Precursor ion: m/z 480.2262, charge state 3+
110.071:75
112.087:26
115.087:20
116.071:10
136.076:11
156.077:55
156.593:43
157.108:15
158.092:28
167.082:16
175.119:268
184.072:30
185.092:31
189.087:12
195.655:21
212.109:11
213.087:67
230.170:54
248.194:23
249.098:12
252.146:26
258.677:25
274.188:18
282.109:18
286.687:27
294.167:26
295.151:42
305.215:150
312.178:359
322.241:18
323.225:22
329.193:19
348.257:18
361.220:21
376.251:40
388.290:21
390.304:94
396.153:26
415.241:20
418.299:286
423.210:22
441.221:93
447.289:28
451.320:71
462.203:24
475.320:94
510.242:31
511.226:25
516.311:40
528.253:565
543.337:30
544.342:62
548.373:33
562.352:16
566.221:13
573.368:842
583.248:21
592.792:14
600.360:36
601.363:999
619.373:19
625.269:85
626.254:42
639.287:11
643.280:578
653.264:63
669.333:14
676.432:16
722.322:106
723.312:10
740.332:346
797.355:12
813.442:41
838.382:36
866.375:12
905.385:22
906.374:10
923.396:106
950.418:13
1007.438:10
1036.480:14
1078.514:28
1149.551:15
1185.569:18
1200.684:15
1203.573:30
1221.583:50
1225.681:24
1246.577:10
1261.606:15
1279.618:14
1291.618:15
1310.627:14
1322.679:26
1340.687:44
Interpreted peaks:
y1 175.119
y2 312.178
y2++ 156.593
y3 441.221
y4 528.253
y5 643.280
y6 740.332
y7 797.355
b1 418.299
b2 475.320
y1-H2O 157.108
y1-NH3 158.092
y2-H2O 294.167
y2-NH3 295.151
y3-H2O 423.210
y3-H2O++ 212.109
y4-H2O 510.242
y4-NH3 511.226
y5-H2O 625.269
y5-NH3 626.254
y6-H2O 722.322
y6-NH3 723.312
y8-H3PO4 866.375
y9-H3PO4 923.396
y9-H3PO4++ 462.203
b3-H3PO4 544.342
b4-H3PO4 601.363
b6-H3PO4 813.442
a1 390.304
internal PD-CO 185.092
internal PD 213.087
internal PDSEH 566.221
Imm-H 110.071
Imm-R-NH3 112.087
whole tag 305.215
Candidate: (tmtpro)-LGS(ph)GPDSEHR
Probability correct: 99%
Chemical formula: C50[13C]7H93N16[15N]2O23P; Theoretical neutral mass: 1437.6574 Da; Precursor error: -0.4 ppm; Cleavages seen: 9 of 9; Source protein: PWWP domain-containing protein 2B (Pwwp2b, E9Q9M8); Residues: 208-217; Species: Mus musculus; Observed mass: 1437.657 Da

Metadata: The analysed material came from Mus musculus. Conditions of this sample: material: chondrocytes; extract: phosphopeptide enriched (Fe-NTA); fraction: 10. Cleaved with trypsin. Spectra from Orbitrap Fusion Lumos.